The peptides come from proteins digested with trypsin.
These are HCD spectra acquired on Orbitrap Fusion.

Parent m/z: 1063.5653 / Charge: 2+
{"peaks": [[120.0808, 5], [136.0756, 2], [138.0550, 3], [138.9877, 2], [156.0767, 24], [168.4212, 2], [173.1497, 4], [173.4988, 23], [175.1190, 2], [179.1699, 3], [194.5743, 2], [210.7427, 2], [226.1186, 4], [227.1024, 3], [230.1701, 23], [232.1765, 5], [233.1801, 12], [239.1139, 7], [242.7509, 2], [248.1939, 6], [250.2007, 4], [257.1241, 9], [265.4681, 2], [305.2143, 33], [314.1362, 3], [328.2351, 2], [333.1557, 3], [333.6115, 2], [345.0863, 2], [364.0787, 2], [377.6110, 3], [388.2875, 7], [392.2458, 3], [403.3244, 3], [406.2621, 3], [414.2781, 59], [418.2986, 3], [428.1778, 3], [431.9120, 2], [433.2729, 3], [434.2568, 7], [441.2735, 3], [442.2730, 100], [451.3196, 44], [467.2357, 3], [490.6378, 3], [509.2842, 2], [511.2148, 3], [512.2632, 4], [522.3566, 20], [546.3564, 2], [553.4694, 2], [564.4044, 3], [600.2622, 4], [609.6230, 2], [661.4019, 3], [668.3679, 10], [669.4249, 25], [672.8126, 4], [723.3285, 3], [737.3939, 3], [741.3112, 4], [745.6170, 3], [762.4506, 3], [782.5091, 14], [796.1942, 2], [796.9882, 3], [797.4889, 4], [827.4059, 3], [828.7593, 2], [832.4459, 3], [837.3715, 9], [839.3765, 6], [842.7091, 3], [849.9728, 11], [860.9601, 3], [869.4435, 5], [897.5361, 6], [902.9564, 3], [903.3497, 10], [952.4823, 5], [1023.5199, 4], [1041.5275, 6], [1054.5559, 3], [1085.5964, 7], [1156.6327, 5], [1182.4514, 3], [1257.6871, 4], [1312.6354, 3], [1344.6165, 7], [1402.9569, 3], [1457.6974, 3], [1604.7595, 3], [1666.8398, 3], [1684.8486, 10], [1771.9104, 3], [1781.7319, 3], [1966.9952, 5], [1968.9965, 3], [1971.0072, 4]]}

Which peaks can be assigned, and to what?
451.3196: y1
522.3566: y2
669.4249: y3
782.5091: y4
897.5361: y5
1085.5964: y7
1156.6327: y8
1257.6871: y9
1684.8486: y13
442.2730: b1
668.3679: b3
869.4435: b5
1041.5275: b7
1344.6165: b10
672.8126: b10^2
1457.6974: b11
1604.7595: b12
1666.8398: y13-18
737.3939: b4-18
952.4823: b6-18
1023.5199: b7-18
512.2632: b7-18^2
414.2781: a1
1054.5559: p-18^2
227.1024: internal PE
314.1362: internal PES
428.1778: internal PESN
600.2622: internal PESNTA
120.0808: immonium F
305.2143: tag ion

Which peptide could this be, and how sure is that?
(+304.21)-HPESNTAGMDIFAK(+304.21)
How sure: confident, 99%

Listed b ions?
b1, b3, b5, b7, b10, b11 and b12.